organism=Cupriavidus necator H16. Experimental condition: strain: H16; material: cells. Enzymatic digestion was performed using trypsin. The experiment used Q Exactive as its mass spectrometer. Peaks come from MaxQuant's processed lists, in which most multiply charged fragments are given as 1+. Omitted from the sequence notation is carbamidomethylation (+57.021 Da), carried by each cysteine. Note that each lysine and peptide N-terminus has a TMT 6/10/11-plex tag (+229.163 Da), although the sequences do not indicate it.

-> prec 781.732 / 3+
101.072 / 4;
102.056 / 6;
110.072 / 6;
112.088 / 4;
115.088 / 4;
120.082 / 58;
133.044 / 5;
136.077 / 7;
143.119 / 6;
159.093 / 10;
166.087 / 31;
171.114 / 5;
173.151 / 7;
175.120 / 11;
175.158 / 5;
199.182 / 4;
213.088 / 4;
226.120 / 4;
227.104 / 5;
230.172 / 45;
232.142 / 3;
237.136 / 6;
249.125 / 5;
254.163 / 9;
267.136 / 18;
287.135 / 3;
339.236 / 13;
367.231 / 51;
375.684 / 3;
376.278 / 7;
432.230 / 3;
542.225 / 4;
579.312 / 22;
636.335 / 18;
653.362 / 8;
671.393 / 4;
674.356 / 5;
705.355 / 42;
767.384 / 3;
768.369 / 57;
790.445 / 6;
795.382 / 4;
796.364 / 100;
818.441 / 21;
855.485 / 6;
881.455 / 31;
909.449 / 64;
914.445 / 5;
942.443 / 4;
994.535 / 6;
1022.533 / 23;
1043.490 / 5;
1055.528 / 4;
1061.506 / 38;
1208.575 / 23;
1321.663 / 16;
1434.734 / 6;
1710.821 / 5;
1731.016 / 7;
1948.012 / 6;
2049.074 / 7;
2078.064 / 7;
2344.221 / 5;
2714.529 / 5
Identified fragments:
  102.056 immonium E
  110.072 immonium H
  112.088 immonium R-NH3
  120.082 immonium F
  133.044 immonium C(cam)
  159.093 immonium W
  166.087 y1
  213.088 int. PD
  227.104 int. PE
  230.172 tag ion
  249.125 y2-H2O
  254.163 int. PR
  267.136 y2
  339.236 a1
  367.231 b1
  542.225 int. PEWE
  579.312 b3
  636.335 b4
  768.369 a5
  795.382 int. PRPEWE
  796.364 b5
  881.455 a6
  909.449 b6
  994.535 a7
  1022.533 b7
  1043.490 y8-H2O
  1061.506 y8
  1208.575 y9
  1321.663 y10
  1434.734 y11
  1948.012 b14
Candidate: HPDGCLLLFPRPEWETF (99%)
Modifications: only the fixed ones
Calculated mass: 2342.1721 Da
Bond coverage: 11 of 16
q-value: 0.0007
From protein: Transcriptional regulator MraZ (mraZ, A0AAE6DH78)
Residues: 39-55
Species: Cupriavidus necator
Neutral mass: 2342.174 Da